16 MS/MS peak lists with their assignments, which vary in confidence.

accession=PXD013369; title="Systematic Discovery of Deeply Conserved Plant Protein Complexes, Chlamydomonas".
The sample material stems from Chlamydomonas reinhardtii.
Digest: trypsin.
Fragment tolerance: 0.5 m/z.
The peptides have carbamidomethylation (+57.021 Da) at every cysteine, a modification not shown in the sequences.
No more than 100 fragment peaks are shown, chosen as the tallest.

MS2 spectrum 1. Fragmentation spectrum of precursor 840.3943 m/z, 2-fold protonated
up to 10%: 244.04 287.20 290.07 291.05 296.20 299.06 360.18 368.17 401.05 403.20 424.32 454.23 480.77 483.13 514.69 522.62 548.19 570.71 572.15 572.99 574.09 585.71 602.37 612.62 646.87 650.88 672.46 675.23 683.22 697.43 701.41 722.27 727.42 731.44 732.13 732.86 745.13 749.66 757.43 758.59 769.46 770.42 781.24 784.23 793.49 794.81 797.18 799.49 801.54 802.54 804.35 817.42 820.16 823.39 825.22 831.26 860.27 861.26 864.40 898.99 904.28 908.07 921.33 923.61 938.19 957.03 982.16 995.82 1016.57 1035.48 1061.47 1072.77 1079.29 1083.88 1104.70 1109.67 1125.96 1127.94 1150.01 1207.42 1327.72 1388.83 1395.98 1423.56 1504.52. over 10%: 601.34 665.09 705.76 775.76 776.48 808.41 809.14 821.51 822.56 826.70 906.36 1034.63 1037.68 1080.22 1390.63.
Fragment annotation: y(2) (290.07), y(5) (601.34), y(6) (672.46), y(7) (809.14), y(8) (906.36), y(9) (1034.63), y(12) 2+ (697.43), b(3) (287.20), b(13) (1390.63), y(9)-H2O (1016.57), b(10)-H2O (1061.47), y(5) 13C (602.37), y(9) 13C (1035.48)
Ranking:
1) SQAPM(+15.99)DKPHAPVDDR: firm, 99%
Monoisotopic mass: 1678.7733 Da
Measured neutral mass: 1678.774 Da
Residues whose order the peaks leave open: S1-A3, P4-D6, P11-D13, D14-R15

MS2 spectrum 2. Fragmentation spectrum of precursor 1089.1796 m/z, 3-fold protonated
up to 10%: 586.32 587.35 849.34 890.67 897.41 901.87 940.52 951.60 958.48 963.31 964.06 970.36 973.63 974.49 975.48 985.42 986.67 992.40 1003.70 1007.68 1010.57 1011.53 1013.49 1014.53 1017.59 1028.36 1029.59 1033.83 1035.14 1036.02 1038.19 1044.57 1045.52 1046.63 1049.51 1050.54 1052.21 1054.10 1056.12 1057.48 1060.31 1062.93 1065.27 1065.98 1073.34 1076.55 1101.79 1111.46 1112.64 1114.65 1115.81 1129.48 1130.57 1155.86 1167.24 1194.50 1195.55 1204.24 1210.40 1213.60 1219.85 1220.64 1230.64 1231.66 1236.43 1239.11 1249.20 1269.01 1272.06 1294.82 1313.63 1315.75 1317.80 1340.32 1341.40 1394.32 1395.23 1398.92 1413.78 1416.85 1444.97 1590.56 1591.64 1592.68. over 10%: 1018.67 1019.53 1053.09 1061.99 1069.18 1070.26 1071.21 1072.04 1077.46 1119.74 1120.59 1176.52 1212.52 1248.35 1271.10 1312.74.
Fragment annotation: y(17) 2+ (1018.67), y(18) 2+ (1069.18), y(19) 2+ (1119.74), y(20) 2+ (1176.52), y(21) 2+ (1219.85), y(22) 2+ (1248.35), y(23) 2+ (1312.74), b(9) (1028.36), b(10) (1129.48), b(11) (1230.64), b(11)-H2O (1212.52), b(11)-H2O 13C (1213.60), b(11) 13C (1231.66)
Ranking:
1) DYVTYEGSLTTPPCSEGLLWHVMTQPQR: good, 90%
Monoisotopic mass: 3264.5220 Da
Measured neutral mass: 3264.517 Da
Residues whose order the peaks leave open: D1-Y5, P12-R28

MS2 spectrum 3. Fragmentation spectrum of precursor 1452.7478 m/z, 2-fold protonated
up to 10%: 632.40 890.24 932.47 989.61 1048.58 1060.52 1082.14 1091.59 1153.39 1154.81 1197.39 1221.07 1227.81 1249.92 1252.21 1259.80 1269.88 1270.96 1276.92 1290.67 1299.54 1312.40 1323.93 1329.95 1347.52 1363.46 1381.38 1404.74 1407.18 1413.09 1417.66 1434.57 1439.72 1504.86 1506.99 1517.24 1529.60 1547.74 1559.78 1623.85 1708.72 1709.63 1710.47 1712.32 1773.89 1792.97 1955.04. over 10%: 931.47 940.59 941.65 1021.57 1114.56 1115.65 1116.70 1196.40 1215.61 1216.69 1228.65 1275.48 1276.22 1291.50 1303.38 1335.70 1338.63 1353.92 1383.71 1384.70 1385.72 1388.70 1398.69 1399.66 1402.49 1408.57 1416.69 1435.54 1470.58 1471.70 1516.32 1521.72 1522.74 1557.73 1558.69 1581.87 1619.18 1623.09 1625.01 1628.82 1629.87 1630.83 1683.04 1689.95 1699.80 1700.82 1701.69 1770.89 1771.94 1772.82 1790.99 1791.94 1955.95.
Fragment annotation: y(6) (632.40), y(12) (1114.56), y(13) (1215.61), y(15) (1383.71), y(16) (1470.58), y(17) (1557.73), y(18) (1628.82), y(19) (1699.80), y(20) (1770.89), y(22) (1955.04), y(29) 2+ (1353.92), b(10) (1021.57), b(18) (1689.95), b(19) (1790.99), b(15)-H2O (1416.69), b(16)-NH3 (1504.86), y(12) 13C (1115.65), y(13) 13C (1216.69), y(15) 13C (1384.70), b(15)-H2O 13C (1417.66), y(16) 13C (1471.70), y(17) 13C (1558.69), y(19) 13C (1700.82), y(20) 13C (1771.94), b(19) 13C (1791.94), y(22) 13C (1955.95)
Ranking:
1) VVSVEPLPEALAAASSPATPGAAADADSALR: good, 90%
Monoisotopic mass: 2903.4876 Da
Measured neutral mass: 2903.481 Da
Residues whose order the peaks leave open: S3-E9, P17-A18, P20-D25, A26-R31

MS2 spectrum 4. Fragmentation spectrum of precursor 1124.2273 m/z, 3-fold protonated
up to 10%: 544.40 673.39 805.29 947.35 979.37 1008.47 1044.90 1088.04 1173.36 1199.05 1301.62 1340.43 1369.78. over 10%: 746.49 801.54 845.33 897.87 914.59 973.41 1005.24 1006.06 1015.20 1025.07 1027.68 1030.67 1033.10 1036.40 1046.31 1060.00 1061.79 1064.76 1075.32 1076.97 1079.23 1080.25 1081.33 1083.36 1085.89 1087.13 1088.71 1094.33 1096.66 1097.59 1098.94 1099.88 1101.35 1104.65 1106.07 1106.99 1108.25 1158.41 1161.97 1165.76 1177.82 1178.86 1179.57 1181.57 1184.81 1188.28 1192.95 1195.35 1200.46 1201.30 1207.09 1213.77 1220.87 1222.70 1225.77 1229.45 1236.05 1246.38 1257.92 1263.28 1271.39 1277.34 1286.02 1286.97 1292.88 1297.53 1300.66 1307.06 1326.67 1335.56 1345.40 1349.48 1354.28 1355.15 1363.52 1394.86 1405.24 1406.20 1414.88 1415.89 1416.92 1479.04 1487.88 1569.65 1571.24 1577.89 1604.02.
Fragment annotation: y(4) (544.40), y(5) (673.39), y(6) (801.54), y(7) (914.59), y(8) (1027.68), y(10) (1213.77), y(12) (1414.88), y(13) (1577.89), y(18) 2+ (1033.10), y(24) 2+ (1369.78), b(7) (746.49), b(10) (1088.71), b(17) 2+ (897.87), b(18) 2+ (979.37), b(19) 2+ (1036.40), b(23) 2+ (1229.45), b(24) 2+ (1286.02), b(27) 2+ (1487.88), b(28) 2+ (1569.65), y(12) 13C (1415.89)
Ranking:
1) VAPHEVIVGWFATGSELYNSDALIQEFYSK: firm, 99%
Monoisotopic mass: 3369.6558 Da
Measured neutral mass: 3369.660 Da
Residues whose order the peaks leave open: V1-V6, V8-W10, F11-A12, T13-L17, D21-A22, S29-K30

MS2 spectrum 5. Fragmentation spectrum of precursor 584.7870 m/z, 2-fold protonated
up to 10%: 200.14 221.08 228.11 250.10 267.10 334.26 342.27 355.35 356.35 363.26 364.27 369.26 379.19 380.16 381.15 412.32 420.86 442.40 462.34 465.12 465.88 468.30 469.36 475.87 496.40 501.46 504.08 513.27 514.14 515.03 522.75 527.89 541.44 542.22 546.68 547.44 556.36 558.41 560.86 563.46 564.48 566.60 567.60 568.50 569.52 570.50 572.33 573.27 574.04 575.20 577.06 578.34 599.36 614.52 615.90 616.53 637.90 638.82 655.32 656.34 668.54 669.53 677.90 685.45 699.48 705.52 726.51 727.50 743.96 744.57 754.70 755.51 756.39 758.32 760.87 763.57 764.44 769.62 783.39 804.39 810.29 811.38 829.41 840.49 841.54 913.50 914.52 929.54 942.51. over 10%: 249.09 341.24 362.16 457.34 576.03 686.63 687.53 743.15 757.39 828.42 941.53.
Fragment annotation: y(6) (757.39), y(6) 2+ (379.19), y(7) (828.42), y(8) (941.53), b(2) (228.11), b(3) (341.24), b(4) (412.32), a(2) (200.14), prec-H2O 2+ (576.03), y(6) 13C (758.32), y(7) 13C (829.41), y(8) 13C (942.51)
Ranking:
1) NLLATCSFDK: firm, 99%
Monoisotopic mass: 1167.5594 Da
Measured neutral mass: 1167.559 Da
Residues whose order the peaks leave open: N1-L2, T5-K10

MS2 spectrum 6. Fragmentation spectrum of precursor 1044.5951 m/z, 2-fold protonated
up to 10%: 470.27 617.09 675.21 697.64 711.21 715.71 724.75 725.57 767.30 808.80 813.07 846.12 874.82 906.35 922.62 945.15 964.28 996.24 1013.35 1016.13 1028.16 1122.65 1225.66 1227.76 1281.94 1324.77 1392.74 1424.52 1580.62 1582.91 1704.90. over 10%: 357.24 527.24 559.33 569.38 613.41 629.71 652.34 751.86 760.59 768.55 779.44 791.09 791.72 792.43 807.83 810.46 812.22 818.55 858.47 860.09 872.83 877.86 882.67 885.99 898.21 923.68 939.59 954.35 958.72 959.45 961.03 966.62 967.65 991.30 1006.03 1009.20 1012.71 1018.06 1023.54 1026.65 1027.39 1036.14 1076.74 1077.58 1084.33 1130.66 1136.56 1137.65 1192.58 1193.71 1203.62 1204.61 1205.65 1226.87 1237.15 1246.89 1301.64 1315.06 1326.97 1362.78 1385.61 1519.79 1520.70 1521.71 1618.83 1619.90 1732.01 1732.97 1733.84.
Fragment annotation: y(3) (357.24), y(4) (470.27), y(5) (569.38), y(7) (697.64), y(8) (768.55), y(12) (1122.65), y(21) 2+ (1009.20), b(5) (527.24), b(10) (966.62), b(12) (1192.58), b(17) (1519.79), b(18) (1618.83), b(19) (1732.01), b(10) 13C (967.65), b(18) 13C (1619.90), b(19) 13C (1732.97)
Ranking:
1) AVTVRPSPSAPEGAAGAVLPLK: firm, 99%
Monoisotopic mass: 2087.1739 Da
Measured neutral mass: 2087.176 Da
Residues whose order the peaks leave open: V2-R5, P6-A10, P11-E12, G13-A14, G16-A17, P20-K22

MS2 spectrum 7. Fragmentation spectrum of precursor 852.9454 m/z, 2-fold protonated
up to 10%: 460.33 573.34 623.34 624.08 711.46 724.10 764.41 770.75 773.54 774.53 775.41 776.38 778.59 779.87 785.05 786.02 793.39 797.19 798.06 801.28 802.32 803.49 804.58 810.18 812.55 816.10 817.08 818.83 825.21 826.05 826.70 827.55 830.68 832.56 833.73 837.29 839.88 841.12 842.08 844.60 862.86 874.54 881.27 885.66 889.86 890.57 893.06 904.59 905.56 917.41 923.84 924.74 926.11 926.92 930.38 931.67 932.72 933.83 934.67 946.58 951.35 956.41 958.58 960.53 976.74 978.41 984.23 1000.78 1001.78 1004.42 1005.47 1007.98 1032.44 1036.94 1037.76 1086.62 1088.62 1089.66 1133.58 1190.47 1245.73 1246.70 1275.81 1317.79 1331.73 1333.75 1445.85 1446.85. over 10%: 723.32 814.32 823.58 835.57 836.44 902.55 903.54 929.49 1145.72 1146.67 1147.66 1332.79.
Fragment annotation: y(4) (460.33), y(7) (773.54), y(8) (902.55), y(9) (1088.62), y(10) (1145.72), y(12) (1331.73), y(13) 2+ (723.32), b(7) (803.49), b(11) (1245.73), b(13) (1445.85), b(13) 13C (1446.85)
Ranking:
1) LFLGEGWEAELAELK: good, 90%
Monoisotopic mass: 1703.8770 Da
Measured neutral mass: 1703.876 Da
Residues whose order the peaks leave open: L1-F2, G4-E5, A9-L11, A12-E13, L14-K15

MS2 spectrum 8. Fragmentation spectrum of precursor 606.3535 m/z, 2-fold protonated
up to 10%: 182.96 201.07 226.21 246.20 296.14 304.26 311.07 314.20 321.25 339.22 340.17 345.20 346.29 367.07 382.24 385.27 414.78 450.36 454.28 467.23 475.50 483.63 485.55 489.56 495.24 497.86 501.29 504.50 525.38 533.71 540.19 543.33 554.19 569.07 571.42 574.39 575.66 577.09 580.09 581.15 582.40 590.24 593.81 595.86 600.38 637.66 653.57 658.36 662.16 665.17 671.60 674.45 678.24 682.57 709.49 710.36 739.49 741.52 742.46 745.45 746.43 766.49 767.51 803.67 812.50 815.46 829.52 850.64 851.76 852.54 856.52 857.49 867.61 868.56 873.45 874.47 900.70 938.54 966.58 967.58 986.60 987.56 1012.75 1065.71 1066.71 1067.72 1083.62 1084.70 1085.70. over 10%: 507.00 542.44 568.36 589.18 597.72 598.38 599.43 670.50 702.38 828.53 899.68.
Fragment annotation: y(2) (246.20), y(3) (345.20), y(6) (658.36), y(7) (745.45), y(8) (873.45), y(9) (986.60), y(10) (1083.62), y(10) 2+ (542.44), b(2) (226.21), b(3) (339.22), b(4) (467.23), b(8) (867.61), b(9) (966.58), y(8)-NH3 (856.52), y(10)-NH3 (1066.71), b(3)-H2O (321.25), b(4)-NH3 (450.36), prec-H2O 2+ (597.72), y(7) 13C (746.43), b(8) 13C (868.56), y(8) 13C (874.47), b(9) 13C (967.58), y(9) 13C (987.56), y(10)-NH3 13C (1067.72), y(10) 13C (1084.70)
Ranking:
1) KPIQSPTDVVK: firm, 99%
Monoisotopic mass: 1210.6921 Da
Measured neutral mass: 1210.692 Da
Residues whose order the peaks leave open: P6-D8, V10-K11

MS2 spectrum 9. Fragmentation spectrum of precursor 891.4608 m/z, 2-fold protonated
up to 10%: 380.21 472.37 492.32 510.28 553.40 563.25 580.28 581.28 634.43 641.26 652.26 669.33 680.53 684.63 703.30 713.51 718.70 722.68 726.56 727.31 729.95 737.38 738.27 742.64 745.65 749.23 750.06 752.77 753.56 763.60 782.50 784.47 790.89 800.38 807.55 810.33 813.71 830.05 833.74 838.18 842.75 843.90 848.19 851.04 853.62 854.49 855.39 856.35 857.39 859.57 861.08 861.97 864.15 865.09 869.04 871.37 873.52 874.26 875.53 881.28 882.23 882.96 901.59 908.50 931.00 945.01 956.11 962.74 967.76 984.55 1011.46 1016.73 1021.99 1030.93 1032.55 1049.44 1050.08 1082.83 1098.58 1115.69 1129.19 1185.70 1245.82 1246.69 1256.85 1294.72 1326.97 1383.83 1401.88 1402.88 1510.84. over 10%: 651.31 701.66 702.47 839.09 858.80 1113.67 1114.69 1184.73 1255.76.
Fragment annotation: y(4) (472.37), y(8) (901.59), y(9) (1016.73), y(10) (1113.67), y(11) (1184.73), y(12) (1255.76), y(14) (1383.83), b(17) (1510.84), b(7)-NH3 (510.28), b(8)-H2O (580.28), b(8)-NH3 (581.28), b(9)-H2O (651.31), prec-H2O 2+ (882.23), y(10) 13C (1114.69), y(11) 13C (1185.70), y(12) 13C (1256.85)
Ranking:
1) GVGANGAAAPDSQTLSLPR: firm, 99%
Monoisotopic mass: 1780.9068 Da
Measured neutral mass: 1780.907 Da
Residues whose order the peaks leave open: G1-N5, G6-A7, S12-L15, S16-L17, P18-R19

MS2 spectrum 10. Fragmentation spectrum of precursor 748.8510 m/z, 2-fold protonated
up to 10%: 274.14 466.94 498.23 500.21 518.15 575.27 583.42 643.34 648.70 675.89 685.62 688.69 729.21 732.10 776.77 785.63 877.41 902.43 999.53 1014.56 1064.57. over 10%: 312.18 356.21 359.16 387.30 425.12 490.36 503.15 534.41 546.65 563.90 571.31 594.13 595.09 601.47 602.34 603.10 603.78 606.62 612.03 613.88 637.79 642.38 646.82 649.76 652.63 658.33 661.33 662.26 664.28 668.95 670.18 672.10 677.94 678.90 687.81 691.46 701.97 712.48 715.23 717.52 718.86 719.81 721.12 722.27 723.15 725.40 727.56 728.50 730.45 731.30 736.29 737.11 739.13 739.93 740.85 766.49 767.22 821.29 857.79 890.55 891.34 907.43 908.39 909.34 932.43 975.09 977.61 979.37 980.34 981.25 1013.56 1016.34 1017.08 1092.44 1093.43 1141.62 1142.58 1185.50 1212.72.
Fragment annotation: y(2) (312.18), y(5) (661.33), y(6) (821.29), y(7) (908.39), y(8) (979.37), y(9) (1092.44), b(5) (518.15), b(11) (1185.50), b(3)-H2O (274.14), b(4)-H2O (387.30), b(5)-H2O (500.21), b(6)-H2O (571.31), b(7)-H2O (658.33), a(5) or y(8) 2+ (490.36), prec-H2O 2+ (739.93), y(5) 13C (662.26), y(7) 13C (909.34), y(8) 13C (980.34), y(9) 13C (1093.43)
Ranking:
1) FGSILASCSFDHR: firm, 99%
Monoisotopic mass: 1495.6878 Da
Measured neutral mass: 1495.687 Da
Residues whose order the peaks leave open: F1-I4, S9-D11, H12-R13

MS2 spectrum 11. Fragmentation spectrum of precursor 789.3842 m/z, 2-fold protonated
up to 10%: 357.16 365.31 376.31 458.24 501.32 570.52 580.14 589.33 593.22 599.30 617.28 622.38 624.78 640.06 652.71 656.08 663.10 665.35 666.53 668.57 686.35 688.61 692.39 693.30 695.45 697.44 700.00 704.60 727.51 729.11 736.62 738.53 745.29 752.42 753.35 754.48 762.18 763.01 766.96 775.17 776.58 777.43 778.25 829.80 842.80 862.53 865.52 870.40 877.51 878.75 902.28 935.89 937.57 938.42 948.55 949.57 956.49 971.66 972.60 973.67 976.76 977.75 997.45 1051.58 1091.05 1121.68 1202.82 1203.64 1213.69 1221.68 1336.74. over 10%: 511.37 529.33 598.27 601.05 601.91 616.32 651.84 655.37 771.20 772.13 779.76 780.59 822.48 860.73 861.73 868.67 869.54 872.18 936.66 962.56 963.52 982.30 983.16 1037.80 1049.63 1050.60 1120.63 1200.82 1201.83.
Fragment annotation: y(3) (365.31), y(6) (622.38), y(8) (865.52), y(9) (962.56), y(10) (1049.63), y(11) (1120.63), y(12) (1221.68), y(13) (1336.74), b(4) (357.16), b(5) (458.24), b(6) (529.33), b(7) (616.32), b(10) (956.49), b(13) (1213.69), b(6)-H2O (511.37), b(7)-H2O (598.27), b(8)-H2O (695.45), b(9)-H2O (752.42), a(6) (501.32), prec-H2O 2+ (780.59), b(7)-H2O 13C (599.30), b(7) 13C (617.28), y(9) 13C (963.52), y(10) 13C (1050.60), y(11) 13C (1121.68)
Ranking:
1) GLADTASPGWDAAFAK: firm, 99%
Monoisotopic mass: 1576.7522 Da
Measured neutral mass: 1576.754 Da
Residues whose order the peaks leave open: G1-A3, G9-W10, D11-A13, F14-K16

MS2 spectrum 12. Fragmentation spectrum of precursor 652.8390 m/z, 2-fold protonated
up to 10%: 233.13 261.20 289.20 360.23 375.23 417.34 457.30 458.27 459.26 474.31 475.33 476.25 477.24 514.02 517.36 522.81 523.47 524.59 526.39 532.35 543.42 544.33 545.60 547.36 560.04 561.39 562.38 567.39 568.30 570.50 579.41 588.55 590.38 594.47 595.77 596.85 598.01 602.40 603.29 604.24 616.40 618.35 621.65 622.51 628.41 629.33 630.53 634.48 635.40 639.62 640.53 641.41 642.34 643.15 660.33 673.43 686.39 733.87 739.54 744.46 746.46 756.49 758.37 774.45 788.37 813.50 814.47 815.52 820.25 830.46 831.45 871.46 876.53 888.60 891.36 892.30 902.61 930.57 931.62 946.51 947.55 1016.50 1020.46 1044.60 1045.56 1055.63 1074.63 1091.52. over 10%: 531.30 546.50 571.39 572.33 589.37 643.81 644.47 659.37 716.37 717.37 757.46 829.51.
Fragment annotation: y(3) (289.20), y(4) (360.23), y(5) (417.34), y(6) (474.31), y(7) (531.30), y(8) (602.40), y(9) (659.37), y(10) (716.37), y(11) (829.51), y(12) (930.57), y(13) (1044.60), y(13) 2+ (522.81), b(2) (261.20), b(3) (375.23), b(4) (476.25), b(5) (589.37), b(8) (774.45), b(10) (888.60), b(12) (1016.50), y(9)-NH3 (642.34), b(4)-H2O (458.27), b(5)-H2O (571.39), b(6)-H2O (628.41), b(6)-NH3 (629.33), b(7)-NH3 (686.39), b(8)-H2O (756.49), b(8)-NH3 (757.46), b(9)-H2O (813.50), b(9)-NH3 (814.47), b(13)-H2O (1055.63), a(2) (233.13), a(5) (561.39), prec-H2O 2+ (643.81), y(6) 13C (475.33), b(4) 13C (477.24), y(7) 13C (532.35), b(5) 13C (590.38), y(8) 13C (603.29), b(6)-NH3 13C (630.53), y(9) 13C (660.33), y(10) 13C (717.37), b(8)-NH3 13C (758.37), y(11) 13C (830.46), y(12) 13C (931.62)
Ranking:
1) FLNTLGGAGGGAGGR: firm, 99%
Monoisotopic mass: 1303.6633 Da
Measured neutral mass: 1303.663 Da
Residues whose order the peaks leave open: F1-L2, G13-R15

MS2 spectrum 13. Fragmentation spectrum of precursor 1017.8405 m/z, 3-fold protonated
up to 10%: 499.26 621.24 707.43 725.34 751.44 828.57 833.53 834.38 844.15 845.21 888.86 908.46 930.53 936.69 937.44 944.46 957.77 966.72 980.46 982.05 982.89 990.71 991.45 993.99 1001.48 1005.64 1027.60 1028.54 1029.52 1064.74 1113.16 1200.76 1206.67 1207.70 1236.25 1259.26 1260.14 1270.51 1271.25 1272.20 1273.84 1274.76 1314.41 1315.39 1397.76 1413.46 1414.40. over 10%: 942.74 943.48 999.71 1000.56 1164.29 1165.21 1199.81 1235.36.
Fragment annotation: y(13) 2+ (751.44), y(21) 2+ (1164.29), y(22) 2+ (1199.81), y(23) 2+ (1235.36), y(24) 2+ (1270.51), y(25) 2+ (1314.41), y(27) 2+ (1413.46), y(27) 3+ (942.74), b(8) (725.34)
Ranking:
1) LLPTSAAAPLENADSVPIHMDGIACFANR: good, 90%
Monoisotopic mass: 3050.4954 Da
Measured neutral mass: 3050.500 Da
Residues whose order the peaks leave open: P3-T4, P9-V16, P17-R29

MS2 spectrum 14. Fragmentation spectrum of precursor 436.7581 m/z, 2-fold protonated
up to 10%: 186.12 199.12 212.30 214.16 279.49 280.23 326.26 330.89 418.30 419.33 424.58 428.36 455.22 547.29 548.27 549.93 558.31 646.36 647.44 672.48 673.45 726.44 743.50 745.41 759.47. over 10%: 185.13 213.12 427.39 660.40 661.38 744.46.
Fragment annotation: y(4) (418.30), y(5) (547.29), y(6) (660.40), y(6) 2+ (330.89), y(7) (759.47), b(2) (213.12), b(3) (326.26), b(4) (455.22), b(7) (726.44), a(2) (185.13), y(4) 13C (419.33), y(5) 13C (548.27), y(6) 13C (661.38)
Ranking:
1) LVLEGVDK: firm, 99%
Monoisotopic mass: 871.5015 Da
Measured neutral mass: 871.502 Da
Residues whose order the peaks leave open: G5-D7

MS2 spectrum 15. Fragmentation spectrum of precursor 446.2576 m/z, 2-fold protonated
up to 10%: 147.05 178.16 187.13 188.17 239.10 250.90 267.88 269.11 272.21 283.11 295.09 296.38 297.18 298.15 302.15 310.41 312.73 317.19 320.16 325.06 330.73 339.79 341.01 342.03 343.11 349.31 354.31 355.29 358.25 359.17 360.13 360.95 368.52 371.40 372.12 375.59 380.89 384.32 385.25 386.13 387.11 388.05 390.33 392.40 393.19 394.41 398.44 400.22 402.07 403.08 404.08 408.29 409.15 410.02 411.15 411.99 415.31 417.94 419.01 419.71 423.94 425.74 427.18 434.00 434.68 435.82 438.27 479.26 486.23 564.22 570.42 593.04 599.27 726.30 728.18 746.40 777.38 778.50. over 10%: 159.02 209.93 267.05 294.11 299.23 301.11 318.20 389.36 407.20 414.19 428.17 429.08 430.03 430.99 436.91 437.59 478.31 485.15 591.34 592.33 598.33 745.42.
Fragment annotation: y(1) (147.05), y(2) (294.11), y(3) (407.20), y(4) (478.31), y(5) (591.34), y(6) (777.38), y(6) 2+ (389.36), b(3) (301.11), b(4) (414.19), b(5) (485.15), b(6) (598.33), b(7) (745.42), b(3)-H2O (283.11), prec-H2O 2+ (436.91), imm W (159.02), y(3) 13C (408.29), b(4) 13C (415.31), y(4) 13C (479.26), b(5) 13C (486.23), y(5) 13C (592.33), b(6) 13C (599.27), b(7) 13C (746.40), y(6) 13C (778.50)
Ranking:
1) GGWIALFK: firm, 99%
Monoisotopic mass: 890.5014 Da
Measured neutral mass: 890.501 Da
Residues whose order the peaks leave open: none

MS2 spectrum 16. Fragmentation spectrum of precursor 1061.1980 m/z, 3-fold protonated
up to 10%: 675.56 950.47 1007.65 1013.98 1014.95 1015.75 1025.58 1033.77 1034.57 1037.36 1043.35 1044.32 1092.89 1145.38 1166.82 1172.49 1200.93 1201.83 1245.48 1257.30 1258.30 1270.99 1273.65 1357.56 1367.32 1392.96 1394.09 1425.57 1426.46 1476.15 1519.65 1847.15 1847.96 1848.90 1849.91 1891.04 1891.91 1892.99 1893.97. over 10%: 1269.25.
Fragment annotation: b(29) 2+ (1425.57)
Ranking:
1) TGTGLLHGIPVALGVMDFTYMGGSMGSVVGEK: tentative, 60%
Measured neutral mass: 3180.572 Da